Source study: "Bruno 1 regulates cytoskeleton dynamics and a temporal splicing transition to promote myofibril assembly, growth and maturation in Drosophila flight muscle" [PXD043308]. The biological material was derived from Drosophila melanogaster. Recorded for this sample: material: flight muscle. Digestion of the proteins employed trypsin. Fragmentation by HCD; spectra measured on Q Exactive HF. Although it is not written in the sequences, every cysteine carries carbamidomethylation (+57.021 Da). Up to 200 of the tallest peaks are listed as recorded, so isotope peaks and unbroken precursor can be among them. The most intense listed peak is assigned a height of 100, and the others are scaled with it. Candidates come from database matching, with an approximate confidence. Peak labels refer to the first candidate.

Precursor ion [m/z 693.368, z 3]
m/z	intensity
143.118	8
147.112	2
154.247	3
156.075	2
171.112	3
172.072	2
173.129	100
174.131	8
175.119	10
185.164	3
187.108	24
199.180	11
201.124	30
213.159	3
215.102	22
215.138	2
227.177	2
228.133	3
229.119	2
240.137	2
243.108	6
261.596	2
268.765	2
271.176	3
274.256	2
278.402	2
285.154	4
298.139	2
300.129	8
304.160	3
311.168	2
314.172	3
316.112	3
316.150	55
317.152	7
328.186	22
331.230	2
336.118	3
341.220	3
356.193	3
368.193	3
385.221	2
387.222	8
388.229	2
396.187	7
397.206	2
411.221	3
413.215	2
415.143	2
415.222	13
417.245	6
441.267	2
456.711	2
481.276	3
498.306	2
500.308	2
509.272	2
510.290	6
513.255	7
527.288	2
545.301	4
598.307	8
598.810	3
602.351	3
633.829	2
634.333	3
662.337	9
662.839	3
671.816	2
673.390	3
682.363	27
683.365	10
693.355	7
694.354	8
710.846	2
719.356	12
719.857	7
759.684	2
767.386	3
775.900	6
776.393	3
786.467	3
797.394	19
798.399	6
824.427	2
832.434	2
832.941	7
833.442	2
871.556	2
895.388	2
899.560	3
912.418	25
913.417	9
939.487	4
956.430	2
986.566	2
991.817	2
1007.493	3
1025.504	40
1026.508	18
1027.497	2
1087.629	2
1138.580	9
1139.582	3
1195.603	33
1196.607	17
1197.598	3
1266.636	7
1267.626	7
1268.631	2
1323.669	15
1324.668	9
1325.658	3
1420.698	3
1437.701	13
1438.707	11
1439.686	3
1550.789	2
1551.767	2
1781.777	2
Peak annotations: {"143.118": "internal GI-28", "171.112": "internal GI", "172.072": "internal NG", "173.129": "a2", "174.131": "a2 M+1", "175.119": "y1", "185.164": "internal VL-28", "187.108": "internal VD-28", "199.180": "internal LI-28", "201.124": "b2", "213.159": "internal VL", "215.102": "internal VD", "227.177": "internal LI", "228.133": "internal IN", "229.119": "internal LD", "243.108": "internal NGA", "285.154": "internal ING", "298.139": "b3-18", "300.129": "internal NGAG", "304.160": "y2", "314.172": "internal VDV", "316.150": "b3", "317.152": "b3 M+1", "328.186": "internal DVL", "341.220": "internal LIN", "356.193": "internal INGA", "387.222": "a4", "397.206": "b4-18", "415.222": "b4", "417.245": "y3", "441.267": "internal DVLI", "456.711": "y7^2", "510.290": "b5-18", "513.255": "y8^2", "527.288": "y4-18", "545.301": "y4", "598.307": "y10^2", "598.810": "y10^2 M+1", "633.829": "y11^2", "634.333": "y11^2 M+1", "662.337": "y12^2", "662.839": "y12^2 M+1", "682.363": "y5", "683.365": "y5 M+1", "710.846": "y13-17^2", "719.356": "y13^2", "719.857": "y13^2 M+1", "767.386": "b15^2", "775.900": "y14^2", "797.394": "y6", "798.399": "y6 M+1", "832.434": "y15^2", "895.388": "y7-17", "912.418": "y7", "913.417": "y7 M+1", "939.487": "y17^2", "1007.493": "y8-18", "1025.504": "y8", "1026.508": "y8 M+1", "1138.580": "y9", "1139.582": "y9 M+1", "1195.603": "y10", "1196.607": "y10 M+1", "1266.636": "y11", "1323.669": "y12", "1324.668": "y12 M+1", "1420.698": "y13-17", "1437.701": "y13", "1438.707": "y13 M+1", "1550.789": "y14"}
Likeliest peptide: TVDVLINGAGILDDHQIER (confident)
Modifications: none
Formula: C89H148N26O31
Calculated mass: 2077.0804 Da
Backbone bonds with an ion: 17 of 18
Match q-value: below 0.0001
Residues whose order the peaks leave open: T1-V2